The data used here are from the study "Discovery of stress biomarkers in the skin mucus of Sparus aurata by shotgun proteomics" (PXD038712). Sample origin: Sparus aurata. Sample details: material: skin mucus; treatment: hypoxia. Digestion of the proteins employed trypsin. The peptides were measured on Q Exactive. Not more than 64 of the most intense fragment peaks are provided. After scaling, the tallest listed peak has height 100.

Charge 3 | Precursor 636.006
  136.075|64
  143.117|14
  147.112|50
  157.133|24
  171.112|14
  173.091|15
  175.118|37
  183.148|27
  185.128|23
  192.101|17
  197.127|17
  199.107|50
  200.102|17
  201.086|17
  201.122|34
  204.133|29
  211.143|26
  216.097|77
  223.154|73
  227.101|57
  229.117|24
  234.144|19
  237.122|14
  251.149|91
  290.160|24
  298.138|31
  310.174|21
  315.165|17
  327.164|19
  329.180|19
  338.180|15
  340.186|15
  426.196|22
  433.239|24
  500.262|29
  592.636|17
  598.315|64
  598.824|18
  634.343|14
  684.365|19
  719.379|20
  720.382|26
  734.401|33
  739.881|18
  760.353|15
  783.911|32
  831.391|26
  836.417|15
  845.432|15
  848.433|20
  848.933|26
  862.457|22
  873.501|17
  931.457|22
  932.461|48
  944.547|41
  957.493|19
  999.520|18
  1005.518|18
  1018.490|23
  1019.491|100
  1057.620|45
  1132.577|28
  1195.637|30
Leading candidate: LPEAQTAPVHQTSITQGK
Certainty: 0.99
Modifications: none
Formula: C82H136N24O28
Calculated mass: 1904.9956 Da
Bonds covered: 10 of 17
From protein: Eukaryotic translation initiation factor 2-alpha kinase 2 (A0A671VI40)
Taxon: Sparus aurata
Precursor neutral mass: 1904.996 Da
Termini: one end was not made by the enzyme
Residues whose order the peaks leave open: L1-P2, A4-Q5, T6-A7, P8-V9, T12-I14, T15-Q16
Marked peaks: 147.112 is y1 | 734.401 is y7 | 783.911 is y15++ | 298.138 is internal-PEA | 1195.637 is y11 | 500.262 is y9++ | 204.133 is y2 | 183.148 is a2 | 211.143 is b2 | 848.933 is y16++ iso1 | 433.239 is y4 | 426.196 is internal-PEAQ | 862.457 is y8 | 848.433 is y16++ | 684.365 is y13++ | 999.520 is y9 | 739.881 is y14-NH3++ | 315.165 is y3-NH3 | 340.186 is b3 | 845.432 is y8-NH3